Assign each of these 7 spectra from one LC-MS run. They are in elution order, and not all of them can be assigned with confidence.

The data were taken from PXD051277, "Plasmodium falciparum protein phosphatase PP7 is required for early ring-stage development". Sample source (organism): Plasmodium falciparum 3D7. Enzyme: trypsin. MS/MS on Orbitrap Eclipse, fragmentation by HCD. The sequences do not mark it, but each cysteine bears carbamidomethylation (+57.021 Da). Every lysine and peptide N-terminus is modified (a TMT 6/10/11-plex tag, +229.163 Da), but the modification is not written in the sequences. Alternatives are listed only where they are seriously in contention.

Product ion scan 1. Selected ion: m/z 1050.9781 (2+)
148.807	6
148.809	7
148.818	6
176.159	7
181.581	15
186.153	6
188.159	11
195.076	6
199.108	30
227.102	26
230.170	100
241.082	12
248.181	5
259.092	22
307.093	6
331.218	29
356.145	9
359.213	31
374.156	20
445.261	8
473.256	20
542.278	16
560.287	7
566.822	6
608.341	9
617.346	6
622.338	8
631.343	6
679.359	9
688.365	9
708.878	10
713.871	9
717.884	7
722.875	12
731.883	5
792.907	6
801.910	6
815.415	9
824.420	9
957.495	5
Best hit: ENSTKNENS[+79.9663]ANPEE, 90%; ENST[+79.9663]KNENSANPEE, 5%
The fragments leave the site open.
Mods: phosphorylation on S9
Calculated mass: 2099.9414 Da
Share of listed intensity explained: 69%
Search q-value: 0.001
Order taken from the database: T4-E7, S9-N11, P12-E14
Assigned peaks (best match): 199.108 internal PE-CO, 227.102 internal PE, 230.170 whole tag, 259.092 y2-H2O+, 331.218 a1+, 356.145 y3-H2O+, 359.213 b1+, 374.156 y3+, 445.261 a2+, 473.256 b2+, 542.278 b3-H2O+, 560.287 b3+, 622.338 b7-H2O++, 631.343 b7++, 679.359 b8-H2O++, 688.365 b8++, 722.875 b9-H3PO4++, 815.415 b11-H3PO4++

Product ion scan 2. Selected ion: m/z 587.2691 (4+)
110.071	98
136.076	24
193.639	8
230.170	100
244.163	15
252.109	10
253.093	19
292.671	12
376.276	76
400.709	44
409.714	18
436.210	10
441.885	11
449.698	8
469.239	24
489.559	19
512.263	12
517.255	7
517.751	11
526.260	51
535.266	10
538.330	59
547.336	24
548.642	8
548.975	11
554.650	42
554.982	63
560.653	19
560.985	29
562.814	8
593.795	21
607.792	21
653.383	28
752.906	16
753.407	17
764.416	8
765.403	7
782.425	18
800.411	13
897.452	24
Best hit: RES[+79.9663]TDHNYHDENYK, 95%
Mods: phosphorylation on S3
Calculated mass: 2345.0479 Da
Share of listed intensity explained: 58%
Order taken from the database: E2-D5, H6-H9, N12-Y13
Assigned peaks: 110.071 Imm-H, 136.076 Imm-Y, 193.639 b1++, 230.170 whole tag, 252.109 internal HN, 253.093 internal DH, 292.671 b3-H3PO4++, 376.276 y1+, 400.709 b5-H3PO4++, 449.698 b5++, 469.239 b6-H3PO4++, 526.260 b7-H3PO4++, 607.792 b8-H3PO4++, 653.383 y3+, 764.416 y4-H2O+, 765.403 y4-NH3+, 782.425 y4+, 800.411 b5-H3PO4+, 897.452 y5+

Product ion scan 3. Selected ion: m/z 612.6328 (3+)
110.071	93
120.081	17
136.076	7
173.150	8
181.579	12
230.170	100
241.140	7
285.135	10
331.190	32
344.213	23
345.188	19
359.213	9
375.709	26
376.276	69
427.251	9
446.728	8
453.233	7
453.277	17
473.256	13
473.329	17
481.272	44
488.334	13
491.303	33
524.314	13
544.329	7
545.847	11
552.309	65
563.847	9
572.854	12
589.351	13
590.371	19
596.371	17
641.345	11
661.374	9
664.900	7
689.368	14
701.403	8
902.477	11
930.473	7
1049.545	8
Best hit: NHAHFS[+79.9663]NEVDK, 99%
Mods: phosphorylation on S6
Calculated mass: 1834.8769 Da
Share of listed intensity explained: 70%
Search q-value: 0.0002
Order taken from the database: F5-E8
Assigned peaks: 110.071 Imm-H, 120.081 Imm-F, 230.170 whole tag, 241.140 b2++, 285.135 internal HF, 344.213 b1+, 345.188 b4++, 376.276 y1+, 453.233 b6-H3PO4++, 453.277 a2+, 481.272 b2+, 491.303 y2+, 524.314 a3+, 552.309 b3+, 590.371 y3+, 661.374 a4+, 689.368 b4+, 701.403 y4-H2O+, 902.477 y6-H3PO4+, 1049.545 y7-H3PO4+

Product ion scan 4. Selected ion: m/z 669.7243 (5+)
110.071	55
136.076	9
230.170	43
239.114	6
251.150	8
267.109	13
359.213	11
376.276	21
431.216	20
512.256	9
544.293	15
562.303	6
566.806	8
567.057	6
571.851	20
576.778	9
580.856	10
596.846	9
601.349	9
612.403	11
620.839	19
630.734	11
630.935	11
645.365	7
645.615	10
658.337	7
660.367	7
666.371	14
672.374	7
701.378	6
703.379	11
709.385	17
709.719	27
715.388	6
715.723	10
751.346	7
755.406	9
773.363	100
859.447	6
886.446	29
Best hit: EGQNDIHEYES[+79.9663]ESS[+79.9663]KHNIPRK, 20%; EGQNDIHEYES[+79.9663]ES[+79.9663]SKHNIPRK, 20%; EGQNDIHEYESES[+79.9663]S[+79.9663]KHNIPRK, 15%; EGQNDIHEY[+79.9663]ES[+79.9663]ESSKHNIPRK, 10%
The fragments leave the site open.
Assigned peaks (best match): 110.071 Imm-H, 136.076 Imm-Y, 230.170 whole tag, 239.114 internal HE-CO, 251.150 internal IH, 267.109 internal HE, 359.213 b1+, 376.276 y1+, 512.256 b7++, 544.293 b3+, 576.778 b8++, 612.403 y3-NH3+, 658.337 b4+, 773.363 b5+, 886.446 b6+

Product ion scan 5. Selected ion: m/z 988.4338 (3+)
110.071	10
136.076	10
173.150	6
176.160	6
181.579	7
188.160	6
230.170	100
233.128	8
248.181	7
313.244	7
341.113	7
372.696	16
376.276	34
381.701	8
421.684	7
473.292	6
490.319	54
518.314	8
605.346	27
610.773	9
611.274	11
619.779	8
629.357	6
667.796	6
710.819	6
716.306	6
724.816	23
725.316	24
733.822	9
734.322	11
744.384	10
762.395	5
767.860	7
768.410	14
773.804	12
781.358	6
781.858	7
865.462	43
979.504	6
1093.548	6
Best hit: SSRS[+79.9663]DYS[+79.9663]EDNNLLNNPYDNK, 25%; S[+79.9663]SRSDYS[+79.9663]EDNNLLNNPYDNK, 20%; SS[+79.9663]RSDYS[+79.9663]EDNNLLNNPYDNK, 15%; SSRS[+79.9663]DY[+79.9663]SEDNNLLNNPYDNK, 10%
The fragments leave the site open.
Assigned peaks (best match): 136.076 Imm-Y, 230.170 whole tag, 372.696 b5-H3PO4++, 376.276 y1+, 421.684 b5++, 473.292 y2-NH3+, 490.319 y2+, 605.346 y3+, 629.357 b4-H3PO4+, 744.384 b5-H3PO4+, 768.410 y4+, 773.804 b11-H3PO4++, 865.462 y5+, 979.504 y6+, 1093.548 y7+

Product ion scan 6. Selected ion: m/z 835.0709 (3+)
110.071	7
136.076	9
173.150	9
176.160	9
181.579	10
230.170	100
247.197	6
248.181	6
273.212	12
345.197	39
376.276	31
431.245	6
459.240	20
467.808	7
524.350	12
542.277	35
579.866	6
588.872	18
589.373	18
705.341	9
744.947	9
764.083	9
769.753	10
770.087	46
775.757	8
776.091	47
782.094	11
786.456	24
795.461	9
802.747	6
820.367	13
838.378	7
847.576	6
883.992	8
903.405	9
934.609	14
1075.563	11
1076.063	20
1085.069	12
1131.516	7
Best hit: DNT[+79.9663]YDT[+79.9663]LDELSNKK, 99%
Mods: phosphorylation on T3 and phosphorylation on T6
Calculated mass: 2502.1901 Da
Share of listed intensity explained: 52%
Order taken from the database: T3-D8, N12-K13
Assigned peaks: 136.076 Imm-Y, 230.170 whole tag, 345.197 b1+, 376.276 y1+, 431.245 a2+, 459.240 b2+, 467.808 y4++, 524.350 y5++, 542.277 b3-H3PO4+, 579.866 y6-H2O++, 588.872 y6++, 589.373 y6++ isotope, 705.341 b4-H3PO4+, 820.367 b5-H3PO4+, 847.576 y3+, 934.609 y4+

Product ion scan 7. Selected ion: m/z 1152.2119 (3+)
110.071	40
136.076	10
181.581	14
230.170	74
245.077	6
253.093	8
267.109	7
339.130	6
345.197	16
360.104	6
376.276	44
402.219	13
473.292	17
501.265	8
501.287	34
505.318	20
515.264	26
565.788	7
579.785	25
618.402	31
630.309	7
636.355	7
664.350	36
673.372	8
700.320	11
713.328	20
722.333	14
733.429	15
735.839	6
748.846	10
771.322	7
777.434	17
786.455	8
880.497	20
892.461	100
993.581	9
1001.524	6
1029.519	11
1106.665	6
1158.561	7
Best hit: DGVYLDHETS[+79.9663]DALYTDEDLLFDLEK, 85%; DGVYLDHET[+79.9663]SDALYTDEDLLFDLEK, 10%
The fragments leave the site open.
Mods: phosphorylation on S10
Calculated mass: 3453.6158 Da
Share of listed intensity explained: 87%
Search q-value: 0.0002
Order taken from the database: S10-D11, A12-D18
Assigned peaks (best match): 110.071 Imm-H, 136.076 Imm-Y, 230.170 whole tag, 245.077 internal DE, 253.093 internal DH, 267.109 internal HE, 345.197 b1+, 360.104 internal DED, 376.276 y1+, 402.219 b2+, 473.292 a3+, 501.287 b3+, 505.318 y2+, 515.264 b7++, 579.785 b8++, 618.402 y3+, 630.309 b9++, 636.355 a4+, 664.350 b4+, 722.333 b11-H3PO4++, 733.429 y4+, 771.322 b11++, 777.434 b5+, 880.497 y5+, 892.461 b6+, 993.581 y6+, 1001.524 a7+, 1029.519 b7+, 1106.665 y7+, 1158.561 b8+